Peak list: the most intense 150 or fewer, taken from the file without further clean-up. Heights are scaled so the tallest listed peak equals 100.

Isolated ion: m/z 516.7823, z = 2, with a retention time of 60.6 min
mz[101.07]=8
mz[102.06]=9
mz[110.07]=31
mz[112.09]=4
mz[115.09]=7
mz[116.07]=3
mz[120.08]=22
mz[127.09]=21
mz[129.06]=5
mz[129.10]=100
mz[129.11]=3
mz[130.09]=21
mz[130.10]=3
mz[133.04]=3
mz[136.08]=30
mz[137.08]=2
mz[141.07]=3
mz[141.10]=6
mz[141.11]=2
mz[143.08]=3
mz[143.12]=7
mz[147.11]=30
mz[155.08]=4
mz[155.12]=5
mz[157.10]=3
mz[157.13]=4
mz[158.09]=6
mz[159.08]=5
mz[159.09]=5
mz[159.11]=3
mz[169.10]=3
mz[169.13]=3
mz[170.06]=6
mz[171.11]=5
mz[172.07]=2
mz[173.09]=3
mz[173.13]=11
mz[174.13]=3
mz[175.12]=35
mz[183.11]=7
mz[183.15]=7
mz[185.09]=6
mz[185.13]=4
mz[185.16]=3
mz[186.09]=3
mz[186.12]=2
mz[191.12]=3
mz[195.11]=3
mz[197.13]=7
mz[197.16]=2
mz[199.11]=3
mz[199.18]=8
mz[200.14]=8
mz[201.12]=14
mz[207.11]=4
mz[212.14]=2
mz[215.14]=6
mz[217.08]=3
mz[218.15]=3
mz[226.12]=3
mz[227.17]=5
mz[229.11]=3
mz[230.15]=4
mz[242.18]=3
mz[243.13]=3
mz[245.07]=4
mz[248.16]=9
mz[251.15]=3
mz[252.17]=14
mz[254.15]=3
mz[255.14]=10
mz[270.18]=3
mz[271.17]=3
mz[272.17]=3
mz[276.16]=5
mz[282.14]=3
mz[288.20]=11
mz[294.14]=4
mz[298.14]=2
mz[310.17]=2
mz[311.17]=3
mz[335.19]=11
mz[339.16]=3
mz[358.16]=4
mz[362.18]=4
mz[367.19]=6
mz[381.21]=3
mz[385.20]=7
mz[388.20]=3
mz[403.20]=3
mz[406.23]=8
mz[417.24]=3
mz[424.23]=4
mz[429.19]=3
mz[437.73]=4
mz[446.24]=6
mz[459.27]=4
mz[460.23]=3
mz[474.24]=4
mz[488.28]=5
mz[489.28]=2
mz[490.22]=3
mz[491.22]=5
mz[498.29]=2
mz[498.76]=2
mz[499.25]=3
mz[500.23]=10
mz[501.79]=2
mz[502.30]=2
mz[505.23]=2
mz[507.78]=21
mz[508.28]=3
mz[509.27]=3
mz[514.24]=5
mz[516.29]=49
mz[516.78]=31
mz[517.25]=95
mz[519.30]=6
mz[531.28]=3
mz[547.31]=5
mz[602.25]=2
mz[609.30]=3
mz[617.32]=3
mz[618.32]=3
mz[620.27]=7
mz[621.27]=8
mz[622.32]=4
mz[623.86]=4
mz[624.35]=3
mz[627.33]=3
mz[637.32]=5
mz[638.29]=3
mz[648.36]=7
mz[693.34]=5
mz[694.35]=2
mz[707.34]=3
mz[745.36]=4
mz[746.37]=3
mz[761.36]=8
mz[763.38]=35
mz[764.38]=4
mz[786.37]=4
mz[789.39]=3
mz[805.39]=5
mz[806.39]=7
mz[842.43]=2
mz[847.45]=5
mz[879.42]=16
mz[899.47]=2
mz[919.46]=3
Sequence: (+27.99)-LKDELASTK
Confidence: 0.90
Modifications: formylation on the N-terminus
Elemental formula: C44H77N11O17
Mass error: +0.2 ppm
Backbone bonds with an ion: 8 of 8
Taxon: Mus musculus
Neutral mass: 1031.550 Da
Assignments:
immonium E	102.06
y1-H2O	129.10
y1-NH3	130.09
y1-H2O M+1	130.10
y1	147.11
y2-H2O	230.15
a2	242.18
y2	248.16
b2-H2O	252.17
b2	270.18
y3	335.19
DEL internal	358.16
b3-H2O	367.19
b3	385.20
y4	406.23
y8-NH3++	437.73
y8++	446.24
y5-NH3	502.30
precursor-H2O++	507.78
precursor-H2O++ M+1	508.28
b4	514.24
precursor++	516.78
b5	627.33
y6	648.36
y7-H2O	745.36
y7-H2O M+1	746.37
y7	763.38

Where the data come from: Origin (species): Mus musculus. Conditions of this sample: genotype: wild type; material: lung; extract: integral membrane fraction (carbonate-extracted); time: adult. Digestion: trypsin.